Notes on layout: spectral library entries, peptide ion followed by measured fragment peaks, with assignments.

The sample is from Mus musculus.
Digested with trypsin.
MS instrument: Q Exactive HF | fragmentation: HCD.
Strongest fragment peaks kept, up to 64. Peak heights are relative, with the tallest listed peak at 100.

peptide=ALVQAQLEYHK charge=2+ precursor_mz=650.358
101.071   15% "imm(Q)"
102.055   5% "imm(E)"
110.072   28% "imm(H)"
117.103   11%
129.102   31% "y1-H2O"
130.086   12% "y1-NH3"
136.076   21% "imm(Y)"
147.113   26% "y1"
157.096   4%
157.134   66% "a2"
173.129   11%
185.129   100% "b2"
185.164   10%
200.103   7% "internal QA"
201.123   5%
209.140   6%
211.107   6%
228.134   32% "internal VQ"
239.175   8%
240.134   5%
243.134   7% "internal LE"
244.163   6%
258.145   5%
266.160   12% "y2-H2O"
284.169   19% "y2"
284.196   14% "b3"
299.171   7% "internal VQA"
301.130   6% "internal YH"
301.223   6%
311.134   5%
407.194   5%
408.199   8%
412.253   5% "b4"
447.236   22% "y3"
483.294   5% "b5"
499.758   17% "y8-H2O^2"
500.251   23% "y8-NH3^2"
508.764   8% "y8^2"
540.780   9%
541.272   4%
553.263   4%
558.296   19% "y9^2"
576.279   17% "y4"
641.333   4%
658.317   4%
689.363   23% "y5"
742.351   6%
751.368   6%
789.058   14%
790.412   6%
795.886   5%
799.410   6% "y6-H2O"
800.400   14% "y6-NH3"
817.421   21% "y6"
853.395   10%
870.424   10%
888.458   85% "y7"
960.463   4%
969.487   4%
998.503   11% "y8-H2O"
999.493   36% "y8-NH3"
1016.517   43% "y8"
1080.547   6%
1115.587   32% "y9"
Confidence: secure

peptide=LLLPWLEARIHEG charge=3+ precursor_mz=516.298
102.055   3% "imm(E)"
110.072   12% "imm(H)"
120.081   14%
125.071   15%
129.103   20%
130.086   10%
136.076   9%
141.102   55%
147.113   24%
159.092   13% "imm(W)"
169.081   2%
169.097   66%
175.118   2%
183.149   4% "internal LP-CO"
187.071   10% "y2-H2O"
199.180   100% "a2"
211.145   7% "internal LP"
227.175   80% "b2"
256.145   25% "internal PW-CO"
262.140   20%
282.182   7%
284.139   39% "internal PW"
301.938   3%
342.141   8% "y3"
375.224   8%
377.144   3%
397.218   15%
403.212   17% "y10^3"
416.729   2%
462.236   2%
488.281   9%
490.231   7%
502.277   10%
508.258   3%
513.353   2%
522.290   7%
545.318   2%
547.276   4% "y9-NH3^2"
555.788   23% "y9^2"
561.269   4%
566.799   11%
595.809   3%
604.315   78% "y10^2"
630.326   2%
636.337   14%
641.292   3%
651.852   2% "y11-H2O^2"
658.321   6%
660.857   12% "y11^2"
682.361   20% "y6"
718.353   3%
751.363   28%
811.406   38% "y7"
864.446   71%
866.491   7%
867.480   3%
907.484   3%
924.490   61% "y8"
935.484   71%
1003.545   3%
1004.548   3%
1110.568   27% "y9"
1112.563   4%
1207.622   8% "y10"
Confidence: secure

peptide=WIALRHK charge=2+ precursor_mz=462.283
110.072   5% "imm(H)"
120.081   8%
129.102   13% "y1-H2O"
130.065   9%
130.086   8% "y1-NH3"
132.081   9%
141.102   3%
143.118   3%
147.113   10% "y1"
158.060   6%
159.078   1%
159.092   43% "imm(W)"
167.056   3%
170.060   13%
185.056   4%
187.087   8%
200.143   10%
201.124   2%
203.066   2%
204.134   3%
215.030   2%
227.154   7%
243.150   5%
255.149   21%
266.163   2% "y2-H2O"
272.176   66% "a2"
283.144   3%
284.172   4% "y2"
300.170   7% "b2"
312.702   2% "y5^2"
341.020   3%
341.229   8% "internal ALR"
359.028   24%
360.238   3%
369.244   4% "y6^2"
371.210   3% "b3"
383.229   3%
388.233   4%
389.722   5%
429.090   9%
439.773   6%
440.273   7% "y3"
444.761   6%
453.282   3% "p-H2O^2"
453.770   24% "p-NH3^2"
478.290   3% "internal ALRH"
496.299   11%
546.286   2%
553.357   9% "y4"
574.282   4%
606.387   5%
607.375   7%
609.384   2%
624.395   100% "y5"
636.396   5%
693.357   4%
719.472   1%
720.460   3%
721.348   2%
737.479   27% "y6"
749.474   5%
775.461   3%
777.452   4% "b6"
795.466   8%
Confidence: secure

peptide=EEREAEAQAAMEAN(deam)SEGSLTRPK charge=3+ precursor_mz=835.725
101.071   12% "imm(Q)"
102.055   5% "a1"
104.053   24% "imm(M)"
200.103   7% "internal AQ"
201.087   5% "internal EA"
203.084   6% "internal AM"
244.165   13% "y2"
261.090   19% "internal ME"
315.130   6%
332.127   5% "internal AME"
400.267   6% "y3"
416.694   6%
443.204   5%
463.700   5% "b8-NH3^2"
472.210   44% "b8^2"
485.220   5%
487.768   61% "y9^2"
493.733   6%
498.725   10% "b9-H2O^2"
499.216   14% "b9-NH3^2"
501.313   16% "y4"
507.729   98% "b9^2"
534.733   6% "b10-NH3^2"
543.246   57% "b10^2"
545.281   36% "y10^2"
580.802   25% "y11^2"
608.767   17% "b11^2"
614.398   5% "y5"
615.272   5% "b5"
636.316   7% "y12-H2O^2"
645.319   12% "y12^2"
673.285   16% "b12^2"
710.836   13% "y13^2"
737.374   7%
744.314   16% "b6"
746.369   9% "y14^2"
758.456   41% "y7"
800.412   12%
802.781   29%
811.167   7%
815.353   20% "b7"
826.390   5%
829.718   22% "p-H2O^3"
846.395   6%
887.496   35% "y8"
943.413   29% "b8"
974.531   33% "y9"
1014.444   31% "b9"
1067.472   5% "b10-H2O"
1085.486   76% "b10"
1089.556   100% "y10"
1131.502   16% "b21^2"
1160.595   67% "y11"
1216.546   23% "b11"
1217.525   12%
1271.606   12% "y12-H2O"
1289.640   34% "y12"
1345.566   24% "b12"
1416.594   13% "b13"
1417.615   6%
1420.679   22% "y13"
1491.688   11% "y14"
1531.637   25% "b14"
1532.620   11%
Confidence: secure